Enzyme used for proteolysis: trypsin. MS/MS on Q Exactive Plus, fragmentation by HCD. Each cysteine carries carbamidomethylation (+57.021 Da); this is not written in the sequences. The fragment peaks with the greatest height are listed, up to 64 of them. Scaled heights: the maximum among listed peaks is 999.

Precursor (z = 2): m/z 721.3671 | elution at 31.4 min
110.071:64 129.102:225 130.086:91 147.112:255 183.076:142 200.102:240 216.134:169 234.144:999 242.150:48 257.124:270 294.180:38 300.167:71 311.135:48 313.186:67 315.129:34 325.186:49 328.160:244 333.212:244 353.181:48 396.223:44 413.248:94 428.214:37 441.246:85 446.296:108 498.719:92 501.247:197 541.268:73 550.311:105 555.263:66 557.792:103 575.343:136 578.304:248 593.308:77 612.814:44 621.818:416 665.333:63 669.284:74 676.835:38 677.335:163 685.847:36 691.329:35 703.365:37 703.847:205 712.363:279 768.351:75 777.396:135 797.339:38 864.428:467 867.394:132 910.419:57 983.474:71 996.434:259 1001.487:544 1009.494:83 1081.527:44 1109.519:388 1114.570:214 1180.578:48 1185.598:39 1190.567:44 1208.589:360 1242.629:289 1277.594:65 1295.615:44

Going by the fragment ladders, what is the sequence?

Precursor m/z 721.3671 at 2+ works out to 1440.720 Da neutral mass.

y series, C-terminal residue first, counted from water plus a proton (19.018):
y1 147.112: +128.094 = K
y2 234.144: +87.032 = S
y3 333.212: +99.068 = V
y4 446.296: +113.084 = L/I
y5 575.343: +129.047 = E
y7 777.396: +202.053 = tentatively D + S, order unknown
y8 864.428: +87.032 = S
y9 1001.487: +137.059 = H
y10 1114.570: +113.083 = L/I
y11 1185.598: +71.028 = A
y12 1242.629: +57.031 = G
Gap from the last y ion to MH+: 199.10 = tentatively A + Q, order unknown

The b ladder begins at 1.007 (a proton) and is read from the N-terminus:
b2 200.102: +199.095 = tentatively A + Q, order unknown
b3 257.124: +57.022 = G
b4 328.160: +71.036 = A
b5 441.246: +113.086 = L/I
b6 578.304: +137.058 = H
b7 665.333: +87.029 = S
b9 867.394: +202.061 = tentatively A + M, or D + S, order unknown
b10 996.434: +129.040 = E
b11 1109.519: +113.085 = L/I
b12 1208.589: +99.070 = V
b13 1295.615: +87.026 = S
Last b -> MH+ - H2O (whole peptide): 128.10 = K

Partial sequence: (199.095 Da)GALHS(202.061 Da)ELVSK. Any L could be I.

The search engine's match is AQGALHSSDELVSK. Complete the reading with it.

The gap of 199.095 is AQ, calculated 199.096.
The gap of 202.061 is SD, calculated 202.059.
Whole peptide: calculated 1440.721 Da, measured 1440.720.

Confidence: high
Peak assignments: y2 = 234.144, y9 = 1001.487, y8 = 864.428, y12²⁺ = 621.818, b11 = 1109.519, b12 = 1208.589, y12 = 1242.629, precursor-H2O²⁺ = 712.363, b3 = 257.124, b10 = 996.434, y1 = 147.112, b6 = 578.304, b4 = 328.160, y3 = 333.212, b2 = 200.102, y1-H2O = 129.102, y10 = 1114.570, y9²⁺ = 501.247, y2-H2O = 216.134, y13-NH3²⁺ = 677.335, b2-NH3 = 183.076, y5 = 575.343, y7 = 777.396, b9 = 867.394, y4 = 446.296, a6 = 550.311, y10²⁺ = 557.792, a5 = 413.248, b10²⁺ = 498.719, y1-NH3 = 130.086, b5 = 441.246, y11²⁺ = 593.308, a4 = 300.167, y9-H2O = 983.474, b11²⁺ = 555.263, imm(H) = 110.071, b7 = 665.333, b4-NH3 = 311.135, GAL internal = 242.150, b13 = 1295.615, y12-H2O²⁺ = 612.814, a11 = 1081.527, b12-H2O = 1190.567, y11 = 1185.598, y13²⁺ = 685.847